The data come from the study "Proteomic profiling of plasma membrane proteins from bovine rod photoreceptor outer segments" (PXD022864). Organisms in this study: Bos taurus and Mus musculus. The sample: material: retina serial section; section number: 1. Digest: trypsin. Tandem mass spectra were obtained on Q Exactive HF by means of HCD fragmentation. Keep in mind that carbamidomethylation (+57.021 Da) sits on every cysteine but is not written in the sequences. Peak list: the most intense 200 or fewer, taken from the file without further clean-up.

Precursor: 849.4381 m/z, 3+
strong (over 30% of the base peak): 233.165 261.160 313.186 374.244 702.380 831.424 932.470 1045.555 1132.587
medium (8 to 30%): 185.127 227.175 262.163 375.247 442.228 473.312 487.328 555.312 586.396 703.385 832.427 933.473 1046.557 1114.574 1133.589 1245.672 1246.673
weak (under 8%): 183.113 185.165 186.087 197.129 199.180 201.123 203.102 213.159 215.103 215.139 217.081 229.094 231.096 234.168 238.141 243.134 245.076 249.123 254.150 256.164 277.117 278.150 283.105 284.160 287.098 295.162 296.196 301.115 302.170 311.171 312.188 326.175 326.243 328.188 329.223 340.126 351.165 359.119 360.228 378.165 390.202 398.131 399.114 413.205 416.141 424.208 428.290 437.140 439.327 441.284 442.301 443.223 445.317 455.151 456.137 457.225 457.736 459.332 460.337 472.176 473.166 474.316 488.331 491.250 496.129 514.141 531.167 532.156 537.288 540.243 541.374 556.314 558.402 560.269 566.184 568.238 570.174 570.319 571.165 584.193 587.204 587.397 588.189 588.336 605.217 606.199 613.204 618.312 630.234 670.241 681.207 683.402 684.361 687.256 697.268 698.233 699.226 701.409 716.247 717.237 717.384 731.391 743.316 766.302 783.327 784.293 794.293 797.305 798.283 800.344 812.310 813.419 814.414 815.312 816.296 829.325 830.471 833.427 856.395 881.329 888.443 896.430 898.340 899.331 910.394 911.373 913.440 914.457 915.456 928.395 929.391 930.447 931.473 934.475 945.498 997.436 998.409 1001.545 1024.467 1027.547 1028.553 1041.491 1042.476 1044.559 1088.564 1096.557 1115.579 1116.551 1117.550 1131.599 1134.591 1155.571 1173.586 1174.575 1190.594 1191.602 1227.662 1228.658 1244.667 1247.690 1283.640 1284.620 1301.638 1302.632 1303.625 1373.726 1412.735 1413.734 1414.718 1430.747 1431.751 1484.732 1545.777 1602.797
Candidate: IFLLVDENGDGQLSLTEFIEGAR(+10)
Conf.: confident, 99%
Chemical formula: C107[13C]6H178N24[15N]4O38; Share of listed intensity explained: 81%; Cleavages seen: 20 of 22; Species: Mus musculus; Measured neutral mass: 2545.292 Da
Fragment annotation: 932.470: y8; 1132.587: y10; 261.160: b2; 374.244: b3; 702.380: y6; 831.424: y7; 233.165: a2; 1045.555: y9; 313.186: y3; 933.473: y8 isotope; 1133.589: y10 isotope; 442.228: y4; 555.312: y5; 1245.672: y11; 487.328: b4; 473.312: internal FLLV; 185.127: y1; 586.396: b5; 1046.557: y9 isotope; 832.427: y7 isotope; 703.385: y6 isotope; 1114.574: y10-H2O; 375.247: b3 isotope; 1246.673: y11 isotope; 227.175: internal LL; 262.163: b2 isotope; 459.332: a4; 231.096: internal TE; 1227.662: y11-H2O; 186.087: internal GQ; 326.243: internal LLV; 813.419: y7-H2O; 284.160: internal SLT-H2O; 201.123: internal LS; 558.402: a5; 378.165: internal TEF; 914.457: y8-H2O; 1302.632: b12 isotope; 199.180: internal LL-CO; 1027.547: y9-H2O; 1115.579: y10-H2O isotope; 1430.747: y13; 1301.638: b12; 830.471: b7; 245.076: internal DE; 234.168: a2 isotope; 256.164: y2; 1134.591: y10 2nd isotope; 474.316: internal FLLV isotope; 488.331: b4 isotope; 1116.551: b10; 556.314: y5 isotope; 587.397: b5 isotope; 1284.620: b12-NH3; 197.129: internal LT-H2O; 213.159: internal LV; 203.102: internal TE-CO; 185.165: internal LV-CO; 934.475: y8 2nd isotope; 1117.550: b10 isotope; 359.119: internal DEN; 301.115: internal ENG; 416.141: internal DENG; 328.188: internal LVD; 1228.658: y11-H2O isotope; 1173.586: b11; 1431.751: y13 isotope; 183.113: internal LS-H2O; 1602.797: y15; 215.139: internal LT; 1412.735: y13-H2O; 1028.553: y9-H2O isotope; 287.098: internal NGD; 390.202: internal EFI; 277.117: internal EF; 217.081: internal DE-CO; 302.170: internal SLT; 1413.734: y13-H2O isotope; 1373.726: y12; 1414.718: b13; 915.456: y8-H2O isotope; 283.105: internal ENG-H2O; 491.250: internal LTEF; 1303.625: b12 2nd isotope; 1088.564: a10; 215.103: internal VD; 833.427: y7 2nd isotope; 1545.777: y14; 460.337: a4 isotope; 249.123: internal EF-CO; 243.134: internal IE; 1484.732: b14-NH3; 1155.571: b11-H2O; 457.736: y8-H2O++